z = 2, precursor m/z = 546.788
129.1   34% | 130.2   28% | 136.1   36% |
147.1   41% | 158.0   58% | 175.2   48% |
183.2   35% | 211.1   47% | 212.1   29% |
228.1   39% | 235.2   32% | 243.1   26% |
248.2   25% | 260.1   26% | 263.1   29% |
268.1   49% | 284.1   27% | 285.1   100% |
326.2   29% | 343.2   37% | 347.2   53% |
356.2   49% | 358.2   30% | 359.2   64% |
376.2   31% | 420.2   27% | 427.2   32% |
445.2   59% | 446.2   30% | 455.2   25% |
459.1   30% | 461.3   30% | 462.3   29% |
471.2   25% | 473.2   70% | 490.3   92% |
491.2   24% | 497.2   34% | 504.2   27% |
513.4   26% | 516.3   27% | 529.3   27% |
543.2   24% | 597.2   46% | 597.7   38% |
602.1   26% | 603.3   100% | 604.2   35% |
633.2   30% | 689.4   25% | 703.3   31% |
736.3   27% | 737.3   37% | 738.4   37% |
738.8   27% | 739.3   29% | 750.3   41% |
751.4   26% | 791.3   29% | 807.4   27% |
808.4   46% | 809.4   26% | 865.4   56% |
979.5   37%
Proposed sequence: LNDFINQTK (0.99)
Modified residues: none; Share of listed intensity explained: 30%; Bond coverage: 8 of 8; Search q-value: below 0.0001; Neutral mass: 1091.561 Da
Assigned peaks: 129.1 y1-H2O; 147.1 y1; 211.1 b2-NH3; 228.1 b2; 248.2 y2; 326.2 b3-NH3; 343.2 b3; 376.2 y3; 490.3 y4; 491.2 y4 isotope; 603.3 y5; 604.2 y5 isotope; 689.4 a6; 750.3 y6; 751.4 y6 isotope; 865.4 y7; 979.5 y8

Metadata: This sample is of Trichodesmium erythraeum IMS101 origin. The sample: strain: IMS101. The peptides come from proteins digested with trypsin. Instrument: Orbitrap Fusion. Low-resolution MS/MS; allow 0.5 m/z on fragment masses.